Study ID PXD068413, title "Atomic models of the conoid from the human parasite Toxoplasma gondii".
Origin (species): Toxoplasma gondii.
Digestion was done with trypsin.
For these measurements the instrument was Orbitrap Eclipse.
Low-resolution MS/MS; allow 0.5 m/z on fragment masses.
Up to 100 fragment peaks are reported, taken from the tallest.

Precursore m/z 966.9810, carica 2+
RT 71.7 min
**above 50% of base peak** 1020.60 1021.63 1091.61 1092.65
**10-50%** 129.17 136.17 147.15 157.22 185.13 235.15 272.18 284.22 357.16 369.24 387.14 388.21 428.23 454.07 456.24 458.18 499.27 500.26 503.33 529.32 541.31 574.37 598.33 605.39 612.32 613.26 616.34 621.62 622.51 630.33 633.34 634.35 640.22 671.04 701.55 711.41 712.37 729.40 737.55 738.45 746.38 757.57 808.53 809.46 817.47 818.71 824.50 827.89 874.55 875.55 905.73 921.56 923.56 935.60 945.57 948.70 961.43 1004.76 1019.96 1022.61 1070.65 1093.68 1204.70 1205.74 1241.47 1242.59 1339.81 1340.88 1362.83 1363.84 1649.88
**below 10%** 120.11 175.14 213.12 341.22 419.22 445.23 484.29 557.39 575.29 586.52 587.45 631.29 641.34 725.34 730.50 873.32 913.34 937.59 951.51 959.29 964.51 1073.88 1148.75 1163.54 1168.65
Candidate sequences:
- ALVGDDGTIAPDAYADLQK	confident
PTMs: none
Calculated mass: 1931.9476 Da
Protein match: START domain-containing protein (TGME49_228130, S8G6G5)
Location: 272-290
Protein's organism: Toxoplasma gondii
Observed mass: 1931.947 Da
Residues the ladder does not order: A1-L2, G7-T8, D16-Q18
Annotation:
1020.60 y9
1091.61 y10
1021.63 y9 13C
1092.65 y10 13C
185.13 b2
157.22 a2
574.37 y5
711.41 b8-H2O
1204.70 y11
284.22 b3
503.33 y4
1362.83 y13
808.53 y7
923.56 y8
737.55 y6
428.23 a5
1649.88 y16
1363.84 y13 13C
824.50 b9-H2O
729.40 b8
147.15 y1
136.17 imm(Y)
456.24 b5
129.17 y1-H2O
809.46 y7 13C
712.37 b8-H2O 13C
341.22 b4
575.29 y5 13C
557.39 y5-NH3
1168.65 a13